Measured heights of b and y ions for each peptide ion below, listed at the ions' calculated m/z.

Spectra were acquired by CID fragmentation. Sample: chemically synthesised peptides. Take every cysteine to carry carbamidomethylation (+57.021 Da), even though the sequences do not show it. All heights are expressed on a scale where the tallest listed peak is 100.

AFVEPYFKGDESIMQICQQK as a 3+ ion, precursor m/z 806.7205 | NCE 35
1. 275.171|3.00 y2
2. 318.181|8.00 b3
3. 402.705|3.00 y6^2
4. 403.230|9.00 y3
5. 447.224|15.00 b4
6. 468.225|10.00 y7^2
7. 520.266|2.00 b9^2
8. 524.768|4.00 y8^2
9. 544.277|1.00 b5
10. 563.261|60.99 y4
11. 577.779|4.00 b10^2
12. 632.805|1.00 y10^2
13. 642.301|4.00 b11^2
14. 676.345|41.99 y5
15. 685.817|9.00 b12^2
16. 690.318|1.00 y11^2
17. 707.340|3.00 b6
18. 718.829|3.00 y12^2
19. 742.359|18.01 b13^2
20. 782.877|4.00 y13^2
21. 854.408|6.00 b7
22. 856.411|4.00 y14^2
23. 871.908|40.99 b15^2
24. 928.450|54.00 b16^2
25. 935.444|41.99 y7
26. 937.942|11.00 y15^2
27. 982.503|4.00 b8
28. 986.469|100.00 y16^2
29. 1008.466|20.00 b17^2
30. 1039.525|2.00 b9
31. 1048.528|4.00 y8
32. 1050.990|38.99 y17^2
33. 1072.495|11.00 b18^2
34. 1100.524|37.01 y18^2
35. 1135.560|2.00 y9
36. 1136.524|27.00 b19^2
37. 1154.552|2.00 b10
38. 1283.594|2.00 b11
39. 1370.626|4.00 b12
40. 1483.710|7.00 b13
41. 1614.751|2.00 b14

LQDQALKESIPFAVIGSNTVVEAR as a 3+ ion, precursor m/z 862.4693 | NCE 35
1. 246.156|4.00 y2
2. 357.177|2.00 b3
3. 375.199|18.99 y3
4. 474.267|23.00 y4
5. 485.235|3.00 b4
6. 507.267|2.00 b9^2
7. 523.285|7.00 y10^2
8. 556.273|4.00 b5
9. 563.809|4.00 b10^2
10. 572.820|3.00 y11^2
11. 573.336|15.00 y5
12. 608.338|1.00 y12^2
13. 612.335|4.00 b11^2
14. 669.357|10.00 b6
15. 674.383|14.00 y6
16. 685.869|3.00 b12^2
17. 721.388|20.00 b13^2
18. 730.399|34.01 y14^2
19. 770.922|26.00 b14^2
20. 786.941|4.00 y15^2
21. 788.426|25.00 y7
22. 797.452|4.00 b7
23. 827.464|37.01 b15^2
24. 830.457|6.00 y16^2
25. 875.458|35.01 y8
26. 894.978|1.00 y17^2
27. 899.491|11.00 b17^2
28. 926.494|3.00 b8
29. 932.480|100.00 y9
30. 956.512|13.00 b18^2
31. 959.026|2.00 y18^2
32. 1007.036|13.00 b19^2
33. 1013.526|5.00 b9
34. 1015.568|2.00 y19^2
35. 1045.564|29.00 y10
36. 1051.086|3.00 y20^2
37. 1056.570|21.00 b20^2
38. 1106.105|48.00 b21^2
39. 1115.115|2.00 y21^2
40. 1126.610|38.99 b10
41. 1144.632|9.00 y11
42. 1170.626|40.99 b22^2
43. 1172.629|2.00 y22^2
44. 1206.145|21.00 b23^2
45. 1215.669|3.00 y12
46. 1441.769|3.00 b13
47. 1459.790|5.00 y14
48. 1540.837|3.00 b14

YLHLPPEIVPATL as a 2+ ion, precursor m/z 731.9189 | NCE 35
1. 233.150|3.00 y2
2. 401.239|41.99 y4
3. 414.214|2.00 b3
4. 482.269|1.00 b8^2
5. 500.308|7.00 y5
6. 527.298|5.00 b4
7. 531.803|1.00 b9^2
8. 580.329|2.00 b10^2
9. 615.848|4.00 b11^2
10. 666.372|15.00 b12^2
11. 850.446|2.00 b7
12. 936.540|6.00 y9
13. 963.530|9.00 b8
14. 1062.598|100.00 b9
15. 1230.688|5.00 b11

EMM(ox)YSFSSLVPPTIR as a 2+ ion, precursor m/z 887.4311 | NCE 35
1. 583.356|100.00 y5
2. 682.425|9.00 y6
3. 795.509|2.00 y7
4. 822.910|1.00 y14^2
5. 969.573|3.00 y9
6. 1092.438|4.00 b9
7. 1116.641|1.00 y10
8. 1191.506|54.00 b10

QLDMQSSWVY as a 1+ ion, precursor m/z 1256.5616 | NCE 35
1. 488.217|4.00 b4
2. 616.276|10.00 b5
3. 703.308|5.00 b6
4. 769.352|2.00 y6
5. 790.340|7.00 b7
6. 900.392|3.00 y7
7. 976.419|41.99 b8
8. 1075.488|100.00 b9

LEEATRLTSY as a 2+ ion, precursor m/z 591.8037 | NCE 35
1. 182.081|15.00 y1
2. 243.134|42.99 b2
3. 269.113|66.99 y2
4. 370.161|15.00 y3
5. 372.177|13.00 b3
6. 407.227|1.00 b7^2
7. 443.214|14.00 b4
8. 457.751|10.00 b8^2
9. 470.740|5.00 y8^2
10. 483.245|28.00 y4
11. 501.267|27.00 b9^2
12. 535.262|3.00 y9^2
13. 544.261|5.00 b5
14. 639.346|21.00 y5
15. 700.362|26.00 b6
16. 740.394|31.01 y6
17. 811.431|32.01 y7
18. 813.446|45.00 b7
19. 914.494|100.00 b8
20. 940.473|85.01 y8
21. 1001.526|26.00 b9
22. 1069.516|4.00 y9

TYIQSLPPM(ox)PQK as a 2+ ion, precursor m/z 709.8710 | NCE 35
1. 265.118|20.00 b2
2. 275.171|15.00 y2
3. 357.186|15.00 y6^2
4. 372.224|70.02 y3
5. 378.202|20.00 b3
6. 506.261|30.00 b4
7. 519.260|20.00 y4
8. 521.273|100.00 y9^2
9. 577.816|89.99 y10^2
10. 593.293|35.01 b5
11. 616.312|64.99 y5
12. 659.347|10.00 y11^2
13. 713.365|10.00 y6
14. 803.430|10.00 b7
15. 826.449|64.99 y7
16. 900.483|5.00 b8
17. 913.481|89.99 y8
18. 1041.540|35.01 y9
19. 1047.518|54.98 b9
20. 1154.624|25.00 y10
21. 1272.629|15.00 b11

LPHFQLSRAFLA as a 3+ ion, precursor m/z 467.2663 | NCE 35
1. 203.139|3.00 y2
2. 312.169|2.00 b5^2
3. 368.711|2.00 b6^2
4. 389.235|1.00 y7^2
5. 490.277|3.00 b8^2
6. 525.796|8.00 b9^2
7. 526.798|7.00 y9^2
8. 577.346|2.00 y5
9. 595.327|4.00 y10^2
10. 599.330|68.99 b10^2
11. 623.330|3.00 b5
12. 643.854|9.00 y11^2
13. 655.872|100.00 b11^2
14. 664.378|6.00 y6
15. 777.462|2.00 y7

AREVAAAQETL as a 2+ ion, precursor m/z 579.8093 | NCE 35
1. 228.146|1.00 b2
2. 233.150|9.00 y2
3. 357.188|2.00 b3
4. 362.192|6.00 y3
5. 399.217|4.00 b8^2
6. 456.257|12.00 b4
7. 463.738|18.01 b9^2
8. 490.251|18.99 y4
9. 514.262|100.00 b10^2
10. 527.294|17.00 b5
11. 544.291|6.00 y10^2
12. 561.288|47.00 y5
13. 598.331|25.00 b6
14. 632.325|10.00 y6
15. 669.368|32.01 b7
16. 703.362|9.00 y7
17. 797.426|23.00 b8
18. 802.430|2.00 y8
19. 926.469|27.00 b9
20. 931.473|2.00 y9
21. 1027.517|4.00 b10